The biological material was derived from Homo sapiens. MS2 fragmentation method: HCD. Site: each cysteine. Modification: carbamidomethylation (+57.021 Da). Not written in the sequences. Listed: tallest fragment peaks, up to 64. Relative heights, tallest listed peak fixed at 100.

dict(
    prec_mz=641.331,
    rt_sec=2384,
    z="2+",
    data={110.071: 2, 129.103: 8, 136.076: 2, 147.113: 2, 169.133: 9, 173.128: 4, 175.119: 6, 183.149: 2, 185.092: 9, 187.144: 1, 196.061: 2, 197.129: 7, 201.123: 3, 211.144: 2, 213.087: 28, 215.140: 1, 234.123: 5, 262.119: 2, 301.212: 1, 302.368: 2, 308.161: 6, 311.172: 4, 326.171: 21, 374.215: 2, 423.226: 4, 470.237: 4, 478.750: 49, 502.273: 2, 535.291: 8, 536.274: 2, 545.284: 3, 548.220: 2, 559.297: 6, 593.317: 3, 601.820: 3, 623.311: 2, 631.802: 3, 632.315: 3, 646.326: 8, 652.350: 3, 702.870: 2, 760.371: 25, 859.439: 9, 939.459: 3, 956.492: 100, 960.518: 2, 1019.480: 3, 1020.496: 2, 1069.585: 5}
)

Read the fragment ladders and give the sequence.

Converting the precursor at m/z 641.331 (2+) to neutral mass gives 1280.647 Da.

y series, read from the C-terminus, starting from water plus a proton (19.018):
y1 175.119: +156.101 = R
y3 374.215: +199.096 = possibly A + Q (order not shown)
y4 502.273: +128.058 = Q
y5 559.297: +57.024 = G
y6 646.326: +87.029 = S
y7 760.371: +114.045 = N
y8 859.439: +99.068 = V
y9 956.492: +97.053 = P
y10 1069.585: +113.093 = L/I
Between the last y ion and the whole peptide (MH+): 212.07 = possibly D + P (order not shown)

b series, N-terminal end first, starting from the mass of a proton (1.007):
b2 213.087: +212.080 = possibly D + P (order not shown)
b3 326.171: +113.084 = L/I
b4 423.226: +97.055 = P

What the steps support is {212.080}LPVNSGQ{199.096}R; they leave the rest open. L is written for L/I.

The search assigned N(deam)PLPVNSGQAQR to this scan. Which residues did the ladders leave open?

- N(deam)P: calculated 212.080, observed 212.080
- AQ: calculated 199.096, observed 199.096
The whole peptide comes to 1280.647 Da, against 1280.647 measured.

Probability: 99%
Labelled peaks:
169.133,int PV-CO
175.119,y1
183.149,int PL-CO
185.092,a2
196.061,b2-NH3
197.129,int PV
211.144,int PL
213.087,b2
308.161,b3-H2O
311.172,int PVN
326.171,b3
374.215,y3
423.226,b4
470.237,y9-NH3++
478.750,y9++
502.273,y4
535.291,y10++
559.297,y5
646.326,y6
760.371,y7
859.439,y8
939.459,y9-NH3
956.492,y9
1069.585,y10